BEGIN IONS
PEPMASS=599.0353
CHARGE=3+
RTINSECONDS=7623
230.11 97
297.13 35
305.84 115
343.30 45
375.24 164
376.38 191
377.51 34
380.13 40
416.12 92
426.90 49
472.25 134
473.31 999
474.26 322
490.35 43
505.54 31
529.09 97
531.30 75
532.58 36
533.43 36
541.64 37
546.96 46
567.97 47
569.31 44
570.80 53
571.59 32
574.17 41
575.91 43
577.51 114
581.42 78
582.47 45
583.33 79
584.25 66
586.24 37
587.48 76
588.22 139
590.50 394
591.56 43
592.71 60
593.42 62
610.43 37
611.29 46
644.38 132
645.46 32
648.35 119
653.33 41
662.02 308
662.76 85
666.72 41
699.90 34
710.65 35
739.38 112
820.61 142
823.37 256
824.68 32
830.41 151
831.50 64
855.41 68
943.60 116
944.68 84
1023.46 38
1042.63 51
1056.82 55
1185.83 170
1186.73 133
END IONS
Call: [TMT6plex]-TSILWLLEHPK[TMT6plex] (prob. 0.99)
Mods: a TMT 6/10/11-plex tag on the N-terminus and a TMT 6/10/11-plex tag on K11 | Molecular formula: C80[13C]8H141N17[15N]2O20 | Theoretical neutral mass: 1794.0809 Da | Precursor mass error: +1.7 ppm | Matched intensity: 53% | Protein: RRM domain-containing protein (PAPYR_1547, A0ABQ8UUV6) | Protein positions: 637-647 | Observed mass: 1794.084 Da
Marked peaks:
ion	m/z
y3^2	305.84
y1	376.38
y1 13C	377.51
b5^2	416.12
y5^2	426.90
b6^2	472.25
y2	473.31
y2 13C	474.26
b7^2	529.09
b3	531.30
y3	610.43
b4	644.38
b4 13C	645.46
b9^2	662.02
y4	739.38
b5	830.41
b5 13C	831.50
b6	943.60
b6 13C	944.68
b8	1185.83
b8 13C	1186.73

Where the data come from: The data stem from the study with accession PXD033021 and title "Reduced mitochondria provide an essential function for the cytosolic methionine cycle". The sample was obtained from Paratrimastix pyriformis. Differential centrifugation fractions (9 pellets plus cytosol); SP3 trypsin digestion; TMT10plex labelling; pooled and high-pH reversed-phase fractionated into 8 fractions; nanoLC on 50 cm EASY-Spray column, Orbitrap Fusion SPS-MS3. The sample: material: cells; tmt channels: differential centrifugation subcellular fractions (LOPIT). The protein sample was treated with trypsin for digestion. The peptide ions were fragmented by CID; the mass spectrometer was Orbitrap Fusion. Fragments were measured at unit resolution, so match them within 0.5 m/z.